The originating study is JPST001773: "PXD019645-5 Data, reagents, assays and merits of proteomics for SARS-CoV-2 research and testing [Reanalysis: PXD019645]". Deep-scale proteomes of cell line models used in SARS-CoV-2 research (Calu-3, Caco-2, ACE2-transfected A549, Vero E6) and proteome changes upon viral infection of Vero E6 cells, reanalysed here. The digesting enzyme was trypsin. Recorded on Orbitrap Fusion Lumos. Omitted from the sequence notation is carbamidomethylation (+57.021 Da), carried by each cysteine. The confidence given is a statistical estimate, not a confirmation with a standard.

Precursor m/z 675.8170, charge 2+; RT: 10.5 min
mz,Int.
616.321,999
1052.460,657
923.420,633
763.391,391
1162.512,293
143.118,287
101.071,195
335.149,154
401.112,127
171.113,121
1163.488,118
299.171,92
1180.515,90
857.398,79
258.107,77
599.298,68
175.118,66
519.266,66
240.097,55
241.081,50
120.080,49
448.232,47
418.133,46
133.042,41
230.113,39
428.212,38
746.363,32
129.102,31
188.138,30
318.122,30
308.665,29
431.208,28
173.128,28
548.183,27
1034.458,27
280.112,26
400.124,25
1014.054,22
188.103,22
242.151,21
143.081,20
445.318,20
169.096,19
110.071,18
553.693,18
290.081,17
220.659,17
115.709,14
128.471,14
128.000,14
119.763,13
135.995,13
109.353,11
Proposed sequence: GLQECFPAICR
ID confidence: 99%
Modifications: only the fixed ones | Formula: C57H91N17O17S2 | Mass error: -1.9 ppm | Cleavages seen: 9 of 10 | Observed mass: 1349.619 Da | Stretches of unproven order: G1-L2
Peak labels: [(175.118, "y1"), (335.149, "y2"), (448.232, "y3"), (519.266, "y4"), (616.321, "y5"), (308.665, "y5²⁺"), (763.391, "y6"), (923.420, "y7"), (1052.460, "y8"), (1180.515, "y9"), (171.113, "b2"), (299.171, "b3"), (428.212, "b4"), (318.122, "y2-NH3"), (431.208, "y3-NH3"), (599.298, "y5-NH3"), (746.363, "y6-NH3"), (1034.458, "y8-H2O"), (1162.512, "y9-H2O"), (1163.488, "y9-NH3"), (143.118, "a2"), (169.096, "internal PA"), (230.113, "internal QE-CO"), (240.097, "internal QE-H2O"), (242.151, "internal LQ"), (258.107, "internal QE"), (290.081, "internal EC"), (101.071, "imm Q"), (120.080, "imm F"), (133.042, "imm C(cam)")]